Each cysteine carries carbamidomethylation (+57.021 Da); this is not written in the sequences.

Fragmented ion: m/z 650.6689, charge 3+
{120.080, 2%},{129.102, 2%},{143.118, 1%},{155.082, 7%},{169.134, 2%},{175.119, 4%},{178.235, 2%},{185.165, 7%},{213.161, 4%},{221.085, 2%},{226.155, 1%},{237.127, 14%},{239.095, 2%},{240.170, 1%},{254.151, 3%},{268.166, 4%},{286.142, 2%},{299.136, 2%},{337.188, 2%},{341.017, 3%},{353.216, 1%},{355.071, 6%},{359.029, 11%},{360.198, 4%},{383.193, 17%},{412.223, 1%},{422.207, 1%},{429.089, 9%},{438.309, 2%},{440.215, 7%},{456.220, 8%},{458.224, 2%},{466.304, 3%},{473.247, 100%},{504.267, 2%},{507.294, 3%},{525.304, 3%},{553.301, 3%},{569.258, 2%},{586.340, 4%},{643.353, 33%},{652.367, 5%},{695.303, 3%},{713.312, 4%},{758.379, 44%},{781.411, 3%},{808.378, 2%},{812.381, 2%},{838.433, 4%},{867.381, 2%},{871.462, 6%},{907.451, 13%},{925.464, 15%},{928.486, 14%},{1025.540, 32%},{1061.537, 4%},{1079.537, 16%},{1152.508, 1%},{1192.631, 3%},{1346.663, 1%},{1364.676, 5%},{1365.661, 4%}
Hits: {"VIGPVGEEGSPGLDGIP[Oxidation]GQR": "90%"}
Monoisotopic mass: 1948.9854 Da | Precursor mass error: -0.3 ppm | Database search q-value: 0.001 | Protein: Collagen alpha-1(IV) chain (LOC113501211, A0A7E5WD26) | Measured neutral mass: 1948.985 Da
Assignments: 155.082 int. GP, 175.119 y1, 185.165 a2, 213.161 b2, 237.127 y4²⁺, 254.151 int. GPV, 268.166 int. IGP, 286.142 int. VGE, 299.136 int. P[Oxidation]GQ, 360.198 y3, 383.193 int. PVGE, 412.223 int. IP[Oxidation]GQ, 438.309 a5, 440.215 int. PGLDG, 456.220 y4-NH3, 466.304 b5, 473.247 y4, 504.267 y10-H2O²⁺, 553.301 int. PGLDGI, 569.258 int. PVGEEG, 643.353 y6, 652.367 b7, 758.379 y7, 781.411 b8, 838.433 b9, 871.462 y8, 907.451 b10-H2O, 925.464 b10, 928.486 y9, 1025.540 y10, 1061.537 b12-H2O, 1079.537 b12, 1192.631 b13, 1346.663 b15-H2O, 1364.676 b15

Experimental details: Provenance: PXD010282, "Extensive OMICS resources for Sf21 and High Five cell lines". The study covers Spodoptera frugiperda and Trichoplusia ni. Recorded for this sample: strain: High Five; material: cells; extract: tryptic peptides, high pH reversed-phase prefractionated; method: MaxQuant Andromeda peak list, HCD FTMS. enzyme=trypsin. Note that fragments of known charge are reported as if singly charged.